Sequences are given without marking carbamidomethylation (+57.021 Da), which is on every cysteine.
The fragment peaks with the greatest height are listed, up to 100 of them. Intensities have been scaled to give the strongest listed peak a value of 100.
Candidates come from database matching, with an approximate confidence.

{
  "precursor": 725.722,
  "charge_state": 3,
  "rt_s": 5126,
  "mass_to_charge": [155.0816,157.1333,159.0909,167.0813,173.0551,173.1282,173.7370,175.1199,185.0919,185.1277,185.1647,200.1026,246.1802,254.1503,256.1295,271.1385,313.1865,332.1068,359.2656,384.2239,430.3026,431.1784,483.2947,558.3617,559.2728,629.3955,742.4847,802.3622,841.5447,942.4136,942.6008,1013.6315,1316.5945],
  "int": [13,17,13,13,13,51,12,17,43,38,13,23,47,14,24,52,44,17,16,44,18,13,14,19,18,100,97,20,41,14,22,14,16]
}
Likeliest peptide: KTDDVAGDGTTTATVLAQALVK
Conf.: confident, 99%
Modified residues: none; Monoisotopic mass: 2174.1430 Da; Explained intensity: 76%; Cleavages seen: 11 of 21; Neutral mass: 2174.144 Da; Stretches of unproven order: K1-V5, A6-D8, G9-T12, V21-K22
Peak assignments:
mz,ion
246.1802,y2
359.2656,y3
430.3026,y4
558.3617,y5
629.3955,y6
742.4847,y7
841.5447,y8
942.6008,y9
1013.6315,y10
559.2728,b5
802.3622,b8
271.1385,b5-H2O²⁺
942.4136,b10-H2O
1316.5945,b14-H2O
157.1333,internal LA-CO
173.0551,internal GD
185.1277,internal LA
200.1026,internal AQ
313.1865,internal LAQ
332.1068,internal TDD
384.2239,internal LAQA
431.1784,internal TDDV

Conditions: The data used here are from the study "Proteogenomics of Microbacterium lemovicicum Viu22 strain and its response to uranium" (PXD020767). The sample comes from Microbacterium sp. LEw-1055. Conditions of this sample: strain: Viu22. Proteolysis: trypsin. Spectra from Q Exactive HF.